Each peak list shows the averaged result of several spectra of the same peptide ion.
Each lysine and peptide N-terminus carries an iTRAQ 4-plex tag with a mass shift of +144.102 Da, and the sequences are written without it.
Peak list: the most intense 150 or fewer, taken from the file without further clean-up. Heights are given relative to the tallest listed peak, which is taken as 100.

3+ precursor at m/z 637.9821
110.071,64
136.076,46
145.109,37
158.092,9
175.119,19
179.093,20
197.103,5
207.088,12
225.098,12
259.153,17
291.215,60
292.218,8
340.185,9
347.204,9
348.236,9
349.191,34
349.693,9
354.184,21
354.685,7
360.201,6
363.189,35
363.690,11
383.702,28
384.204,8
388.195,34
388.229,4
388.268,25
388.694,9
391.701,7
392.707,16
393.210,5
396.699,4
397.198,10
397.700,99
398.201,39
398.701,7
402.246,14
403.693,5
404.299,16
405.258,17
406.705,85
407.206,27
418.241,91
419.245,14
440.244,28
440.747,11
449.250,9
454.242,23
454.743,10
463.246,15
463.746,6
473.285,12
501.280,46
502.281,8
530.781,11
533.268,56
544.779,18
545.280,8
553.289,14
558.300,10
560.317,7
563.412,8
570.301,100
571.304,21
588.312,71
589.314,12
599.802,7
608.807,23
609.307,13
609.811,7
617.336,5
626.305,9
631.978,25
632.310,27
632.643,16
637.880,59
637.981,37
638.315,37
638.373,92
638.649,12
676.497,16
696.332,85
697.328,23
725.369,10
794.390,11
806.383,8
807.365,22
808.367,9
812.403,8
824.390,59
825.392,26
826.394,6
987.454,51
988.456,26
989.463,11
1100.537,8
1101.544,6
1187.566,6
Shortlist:
#1 NELSHSLYQYDAATR 99%
Modified residues: only the fixed ones
Molecular formula: C80[13C]3H126N23[15N]O28
Peak identities:
570.30 → b4-18
397.70 → b6-18^2+
418.24 → y4
406.71 → b6^2+
696.33 → y6
588.31 → b4
110.07 → immonium H
824.39 → y7
533.27 → y5
987.45 → y8
501.28 → b3
136.08 → immonium Y
398.20 → b6-18^2+ iso1
637.98 → prec^3+
145.11 → intact tag
638.32 → prec^3+ iso1
363.19 → b5^2+
388.20 → b2
632.31 → prec-18^3+ iso1
407.21 → b6^2+ iso1
988.46 → y8 iso1
825.39 → y7 iso1
631.98 → prec-18^3+
608.81 → b9^2+
697.33 → y6 iso1
454.24 → b7-18^2+
807.37 → y7-17
571.30 → b4-18 iso1
354.18 → b5-18^2+
175.12 → y1
544.78 → b8^2+
259.15 → b1
632.64 → prec-18^3+ iso2
463.25 → b7^2+
419.25 → y4 iso1
609.31 → b9^2+ iso1
589.31 → b4 iso1
638.65 → prec^3+ iso2
225.10 → SH internal
207.09 → SH-18 internal
473.29 → a3
794.39 → b6-18
989.46 → y8 iso2
363.69 → b5^2+ iso1
725.37 → b5
454.74 → b7-18^2+ iso1
158.09 → y1-17
347.20 → y3
808.37 → y7-17 iso1
502.28 → b3 iso1
1100.54 → y9
806.38 → y7-18
812.40 → b6
545.28 → b8^2+ iso1
609.81 → b9^2+ iso2
398.70 → b6-18^2+ iso2
560.32 → a4
599.80 → b9-18^2+
354.69 → b5-18^2+ iso1
360.20 → a2
826.39 → y7 iso2
1187.57 → y10
1101.54 → y9 iso1
463.75 → b7^2+ iso1
403.69 → y7-18^2+
197.10 → SH-28 internal

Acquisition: The sample is from Plasmodium falciparum. Fragmentation by HCD.